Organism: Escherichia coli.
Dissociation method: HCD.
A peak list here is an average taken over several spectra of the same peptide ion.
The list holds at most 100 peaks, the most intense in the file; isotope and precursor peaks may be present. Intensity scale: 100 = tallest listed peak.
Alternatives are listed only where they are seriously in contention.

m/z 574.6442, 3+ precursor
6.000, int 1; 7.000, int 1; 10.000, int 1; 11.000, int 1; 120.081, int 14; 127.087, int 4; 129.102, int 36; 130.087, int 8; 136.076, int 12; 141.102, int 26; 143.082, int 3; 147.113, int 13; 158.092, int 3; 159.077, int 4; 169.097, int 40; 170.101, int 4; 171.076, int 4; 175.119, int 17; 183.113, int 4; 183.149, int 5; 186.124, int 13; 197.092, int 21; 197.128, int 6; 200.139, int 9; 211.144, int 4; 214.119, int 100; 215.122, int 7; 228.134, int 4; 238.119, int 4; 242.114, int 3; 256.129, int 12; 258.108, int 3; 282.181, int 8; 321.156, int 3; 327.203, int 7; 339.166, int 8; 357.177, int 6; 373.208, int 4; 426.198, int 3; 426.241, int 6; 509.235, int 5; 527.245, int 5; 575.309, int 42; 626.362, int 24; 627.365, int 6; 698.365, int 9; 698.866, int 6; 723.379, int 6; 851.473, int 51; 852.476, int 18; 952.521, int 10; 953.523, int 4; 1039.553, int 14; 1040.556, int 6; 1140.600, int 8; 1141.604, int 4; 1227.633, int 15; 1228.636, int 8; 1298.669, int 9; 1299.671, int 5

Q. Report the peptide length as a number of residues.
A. A total of 16 residues.

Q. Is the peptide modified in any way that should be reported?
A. Negative.

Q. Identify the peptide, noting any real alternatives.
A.
  VNLPASTSTPQPRPEK [99%]

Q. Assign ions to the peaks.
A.
- y1-H2O+, 129.102
- y1-NH3+, 130.087
- int PA-CO, 141.102
- y1+, 147.113
- int AS, 159.077
- int PA, 169.097
- int PA 13C, 170.101
- int LP-CO, 183.149
- a2+, 186.124
- b2-NH3+, 197.092
- int NL-CO, 200.139
- int LP, 211.144
- b2+, 214.119
- b2+ 13C, 215.122
- int NL, 228.134
- int PAS-H2O, 238.119
- int PAS, 256.129
- int LPA, 282.181
- b3+, 327.203
- int PAST, 357.177
- y3+, 373.208
- y7++, 426.241
- y5+, 626.362
- y5+ 13C, 627.365
- y13++, 698.365
- y13++ 13C, 698.866
- y7+, 851.473
- y7+ 13C, 852.476
- y8+, 952.521
- y8+ 13C, 953.523
- y9+, 1039.553
- y9+ 13C, 1040.556
- y10+, 1140.600
- y10+ 13C, 1141.604
- y11+, 1227.633
- y11+ 13C, 1228.636
- y12+, 1298.669
- y12+ 13C, 1299.671

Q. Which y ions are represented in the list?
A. y1, y3, y5, y7, y8, y9, y10, y11, y12 and y13.

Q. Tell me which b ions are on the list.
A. b2 and b3.

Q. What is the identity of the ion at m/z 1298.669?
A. The annotation at m/z 1298.669 is y12+, which stands for the last 12 residues (ASTSTPQPRPEK), charge 1+.